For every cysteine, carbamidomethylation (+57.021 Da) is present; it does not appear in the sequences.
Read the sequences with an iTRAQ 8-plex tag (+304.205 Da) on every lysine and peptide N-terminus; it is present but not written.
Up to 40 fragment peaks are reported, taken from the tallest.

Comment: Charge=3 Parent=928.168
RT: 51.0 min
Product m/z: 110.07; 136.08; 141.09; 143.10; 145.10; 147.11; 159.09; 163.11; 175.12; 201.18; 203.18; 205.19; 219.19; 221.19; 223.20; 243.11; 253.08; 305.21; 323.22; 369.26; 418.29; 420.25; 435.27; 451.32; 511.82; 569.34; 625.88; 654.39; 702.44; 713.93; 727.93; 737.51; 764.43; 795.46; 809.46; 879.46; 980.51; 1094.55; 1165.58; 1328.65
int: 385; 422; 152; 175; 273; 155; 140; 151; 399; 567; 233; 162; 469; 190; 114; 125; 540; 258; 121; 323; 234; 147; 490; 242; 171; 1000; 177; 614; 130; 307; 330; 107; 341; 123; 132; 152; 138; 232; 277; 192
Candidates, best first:
1. KVGEDLGFYANTDTIDFIR 99%
Modified residues: only the fixed ones | Formula: C112[13C]14H196N30[15N]2O38 | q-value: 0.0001 | From protein: Hemolymph clottable protein (C7M84_016267, A0A423SNP0) | Neutral mass: 2781.482 Da | Specificity: one end was not made by the enzyme | Order not shown by the fragments: V2-E4, T14-D16, F17-I18
Peak annotations:
- y1 +R, 175.12
- y3 +FI, 435.27
- y6 +TID, 764.43
- y7 +D, 879.46
- y8 +T, 980.51
- y9 +N, 1094.55
- y10 +A, 1165.58
- y11 +Y, 1328.65
- b1 +K, 737.51
- b1^2, 369.26
- b4^2 +VGE, 511.82
- b5^2 +D, 569.34
- b6^2 +L, 625.88
- b7^2 +G, 654.39
- b8^2 +F, 727.93
- b9^2 +Y, 809.46
- immonium Y, 136.08

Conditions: Sample from Penaeus vannamei. Conditions of this sample: material: hepatopancreas; treatment: white spot syndrome virus infection; time: 12 h post infection. Digest: trypsin. Data acquired on Q Exactive HF.